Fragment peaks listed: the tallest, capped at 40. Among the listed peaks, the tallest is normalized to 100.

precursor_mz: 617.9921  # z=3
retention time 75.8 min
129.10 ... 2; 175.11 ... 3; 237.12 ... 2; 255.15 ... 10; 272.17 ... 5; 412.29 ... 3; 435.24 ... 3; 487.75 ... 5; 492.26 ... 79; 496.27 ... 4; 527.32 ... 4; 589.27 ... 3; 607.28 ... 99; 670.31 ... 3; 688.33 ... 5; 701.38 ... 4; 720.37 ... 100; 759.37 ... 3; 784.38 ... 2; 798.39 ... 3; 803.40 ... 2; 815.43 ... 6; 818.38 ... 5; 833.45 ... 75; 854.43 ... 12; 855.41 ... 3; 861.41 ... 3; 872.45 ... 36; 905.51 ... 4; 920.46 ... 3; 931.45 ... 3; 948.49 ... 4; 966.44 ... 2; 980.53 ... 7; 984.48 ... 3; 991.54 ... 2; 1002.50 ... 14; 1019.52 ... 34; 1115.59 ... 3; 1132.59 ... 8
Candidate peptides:
  LAKVDSSNGFLIDGYPR (almost certain)
Formula: C83H130N22O26
Theoretical neutral mass: 1850.9527 Da
Precursor mass error: +1.0 ppm
Backbone bonds with an ion: 11 of 16
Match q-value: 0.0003
Source protein: Adenylate kinase isoenzyme 1 (Ak1, Q9R0Y5)
Position in protein: 81-97
Taxon: Mus musculus
Precursor neutral mass: 1850.954 Da
Residues the ladder does not order: L1-V4, P16-R17
Annotated peaks:
mz,ion
720.37,y6
607.28,y5
492.26,y4
833.45,y7
872.45,b9
1019.52,b10
1002.50,b10-NH3
854.43,b9-H2O
255.15,y2-NH3
1132.59,b11
980.53,y8
815.43,b8
272.17,y2
527.32,b5
701.38,b7
589.27,y5-H2O
435.24,y3
798.39,b8-NH3
412.29,b4

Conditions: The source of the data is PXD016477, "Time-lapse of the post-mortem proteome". Organism of origin: Mus musculus. Dentaries cleaned, crushed, HCl-demineralised; pellet resuspended in ammonium bicarbonate/DTT/urea, trypsin digested; nano-LC C18 120 min gradient on Q Exactive, DDA top-10, label-free spectral counting. Conditions of this sample: strain: CBB6F1; material: mandible (dentary); genotype: wild type; treatment: post-mortem at 21 °C; time: 24 h post-mortem. The digest was prepared with trypsin. Instrument used: Q Exactive.